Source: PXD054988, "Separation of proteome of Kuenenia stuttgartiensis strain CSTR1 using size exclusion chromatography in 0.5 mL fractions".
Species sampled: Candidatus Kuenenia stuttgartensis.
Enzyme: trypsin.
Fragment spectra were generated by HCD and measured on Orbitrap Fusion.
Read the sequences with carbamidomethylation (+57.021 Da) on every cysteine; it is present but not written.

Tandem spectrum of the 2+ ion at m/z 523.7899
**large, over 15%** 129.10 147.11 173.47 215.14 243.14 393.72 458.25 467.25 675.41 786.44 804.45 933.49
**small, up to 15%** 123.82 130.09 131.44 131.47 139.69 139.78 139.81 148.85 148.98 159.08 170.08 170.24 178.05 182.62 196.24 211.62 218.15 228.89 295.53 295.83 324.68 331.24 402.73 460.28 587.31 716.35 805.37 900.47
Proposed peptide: LEESKEIAK
Match confidence: 0.99
Close rivals: n/a
Chemical formula: C45H79N11O17; Precursor mass error: -0.3 ppm; Matched intensity: 73%; Backbone bonds with an ion: 7 of 8; Precursor neutral mass: 1045.565 Da; Residues whose order the peaks leave open: S4-K5
Peak annotations:
* 129.10 = y1-H2O
* 130.09 = y1-NH3
* 147.11 = y1
* 215.14 = a2
* 218.15 = y2
* 243.14 = b2
* 331.24 = y3
* 393.72 = y7-H2O^2+
* 402.73 = y7^2+
* 458.25 = y8-H2O^2+
* 460.28 = y4
* 467.25 = y8^2+
* 587.31 = b5
* 675.41 = y6
* 716.35 = b6
* 786.44 = y7-H2O
* 804.45 = y7
* 900.47 = b8
* 933.49 = y8